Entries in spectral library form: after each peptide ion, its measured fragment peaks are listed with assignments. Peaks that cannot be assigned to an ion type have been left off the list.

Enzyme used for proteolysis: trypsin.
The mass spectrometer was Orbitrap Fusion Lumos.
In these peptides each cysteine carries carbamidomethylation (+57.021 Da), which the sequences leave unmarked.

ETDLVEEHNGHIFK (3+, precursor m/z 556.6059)
(102.05, 10%) [a1]
(110.07, 14%) [imm H]
(120.08, 10%) [imm F]
(129.10, 57%) [y1-18]
(130.09, 14%) [y1-17]
(147.11, 23%) [y1]
(213.09, 14%) [b2-18]
(231.10, 9%) [b2]
(276.17, 8%) [y2-18]
(294.18, 47%) [y2]
(328.11, 14%) [b3-18]
(407.27, 11%) [y3]
(441.20, 11%) [b4-18]
(491.25, 14%) [y8^2+]
(601.34, 9%) [y5]
(715.39, 23%) [y6]
(852.45, 35%) [y7]
(963.48, 17%) [y8-18]
(981.49, 21%) [y8]
(1092.52, 60%) [y9-18]
(1110.54, 8%) [y9]
(1209.60, 100%) [y10]
(1322.69, 29%) [y11]
(1437.72, 26%) [y12]
Estimated confidence: confident, 99%

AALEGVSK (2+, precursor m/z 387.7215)
(102.05, 14%) [imm E]
(115.09, 85%) [a2]
(129.10, 91%) [y1-18]
(130.09, 49%) [y1-17]
(143.08, 37%) [b2]
(147.11, 99%) [y1]
(216.13, 22%) [y2-18]
(234.14, 100%) [y2]
(300.16, 27%) [internal LEG]
(333.21, 50%) [y3]
(390.23, 63%) [y4]
(501.27, 23%) [y5-18]
(519.28, 65%) [y5]
(632.36, 63%) [y6]
(703.39, 18%) [y7]
Estimated confidence: confident, 99%

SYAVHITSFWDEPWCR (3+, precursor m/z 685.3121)
(110.07, 6%) [imm H]
(120.08, 15%) [imm F]
(133.04, 4%) [imm C(cam)]
(136.08, 6%) [imm Y]
(159.09, 65%) [imm W]
(175.12, 17%) [y1]
(215.14, 3%) [internal IT]
(223.11, 16%) [a2]
(245.08, 5%) [internal DE]
(308.17, 4%) [internal AVH]
(322.14, 4%) [b3]
(335.15, 8%) [y2]
(521.23, 13%) [y3]
(558.27, 8%) [b5]
(618.28, 100%) [y4]
(671.35, 23%) [b6]
(729.32, 7%) [y5-18]
(747.32, 15%) [y5]
(841.42, 7%) [b8-18]
(859.43, 4%) [b8]
(862.35, 34%) [y6]
(988.48, 11%) [b9-18]
(1006.50, 13%) [b9]
(1048.44, 9%) [y7]
Estimated confidence: confident, 99%

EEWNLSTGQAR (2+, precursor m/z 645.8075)
(102.05, 2%) [a1]
(159.09, 49%) [imm W]
(175.12, 15%) [y1]
(231.10, 11%) [a2]
(241.08, 6%) [b2-18]
(246.16, 5%) [y2]
(259.09, 11%) [b2]
(301.13, 19%) [internal WN]
(414.21, 3%) [y4-17]
(427.16, 8%) [b3-18]
(430.17, 2%) [internal EWN]
(431.23, 16%) [y4]
(445.17, 3%) [b3]
(532.28, 29%) [y5]
(541.20, 4%) [b4-18]
(542.19, 3%) [b4-17]
(559.21, 4%) [b4]
(601.30, 2%) [y6-18]
(602.28, 3%) [y6-17]
(619.31, 100%) [y6]
(654.29, 8%) [b5-18]
(672.30, 2%) [b5]
(714.39, 3%) [y7-18]
(732.40, 44%) [y7]
(829.42, 9%) [y8-17]
(846.44, 48%) [y8]
(1015.50, 9%) [y9-17]
(1032.52, 24%) [y9]
Estimated confidence: confident, 99%

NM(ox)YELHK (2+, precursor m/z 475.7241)
(102.05, 7%) [imm E]
(110.07, 50%) [imm H]
(129.10, 42%) [y1-18]
(130.09, 26%) [y1-17]
(136.08, 37%) [imm Y]
(147.11, 40%) [y1]
(198.09, 21%) [b2-64]
(245.06, 11%) [b2-17]
(262.09, 50%) [b2]
(266.16, 30%) [y2-18]
(284.17, 50%) [y2]
(361.15, 8%) [b3-64]
(362.18, 7%) [internal ELH-18]
(379.24, 7%) [y3-18]
(380.19, 15%) [internal ELH]
(397.25, 33%) [y3]
(425.15, 6%) [b3]
(467.20, 7%) [precursor-17^2+]
(508.29, 19%) [y4-18]
(526.30, 37%) [y4]
(543.26, 20%) [internal YELH]
(554.19, 11%) [b4]
(671.35, 15%) [y5-18]
(689.36, 100%) [y5]
(772.40, 32%) [y6-64]
(836.40, 27%) [y6]
Estimated confidence: confident, 99%